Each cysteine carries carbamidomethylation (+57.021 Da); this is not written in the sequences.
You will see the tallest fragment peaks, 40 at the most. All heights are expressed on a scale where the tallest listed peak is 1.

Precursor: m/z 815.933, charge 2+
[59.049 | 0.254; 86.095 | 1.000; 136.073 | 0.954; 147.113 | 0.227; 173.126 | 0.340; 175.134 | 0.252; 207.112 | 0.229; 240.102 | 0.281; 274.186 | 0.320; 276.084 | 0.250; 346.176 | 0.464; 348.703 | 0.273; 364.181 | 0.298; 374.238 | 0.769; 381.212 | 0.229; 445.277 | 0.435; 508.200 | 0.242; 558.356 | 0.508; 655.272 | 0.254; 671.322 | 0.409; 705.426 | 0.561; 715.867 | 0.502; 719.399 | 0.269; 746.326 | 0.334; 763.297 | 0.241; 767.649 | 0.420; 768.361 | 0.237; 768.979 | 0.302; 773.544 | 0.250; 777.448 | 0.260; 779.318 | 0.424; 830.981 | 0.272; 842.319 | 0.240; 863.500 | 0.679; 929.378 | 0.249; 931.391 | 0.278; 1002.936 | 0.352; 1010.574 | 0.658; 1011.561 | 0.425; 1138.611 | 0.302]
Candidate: LSYEQFSAFLANIK
Estimated confidence: 99%
Formula: C77H115N17O22
Calculated mass: 1629.8403 Da
Protein: At4g15545-like C-terminal domain-containing protein (L484_016259, W9REQ7)
Position in protein: 289-302
Neutral mass: 1629.851 Da
Matched peaks: 86.095 is Imm-L/I | 147.113 is y1 | 173.126 is a2 | 346.176 is b3-H2O | 364.181 is b3 | 374.238 is y3 | 445.277 is y4 | 508.200 is internal-SYEQ | 558.356 is y5 | 705.426 is y6 | 715.867 is y12^2 | 768.361 is b6 | 863.500 is y8 | 1010.574 is y9 | 1138.611 is y10

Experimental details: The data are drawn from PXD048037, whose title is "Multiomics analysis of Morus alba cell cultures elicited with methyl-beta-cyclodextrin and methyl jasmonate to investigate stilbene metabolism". Species sampled: Morus alba. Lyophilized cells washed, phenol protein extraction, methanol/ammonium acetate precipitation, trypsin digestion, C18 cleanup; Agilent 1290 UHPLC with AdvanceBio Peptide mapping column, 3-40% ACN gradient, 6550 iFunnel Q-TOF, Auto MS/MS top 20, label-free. The sample: material: suspension culture cells; extract: total protein, phenol extraction, tryptic digest; treatment: control (unelicited); time: 72 h. Digestion was done with trypsin. MS2 spectra: CID, acquired on 6550 iFunnel Q-TOF LC/MS.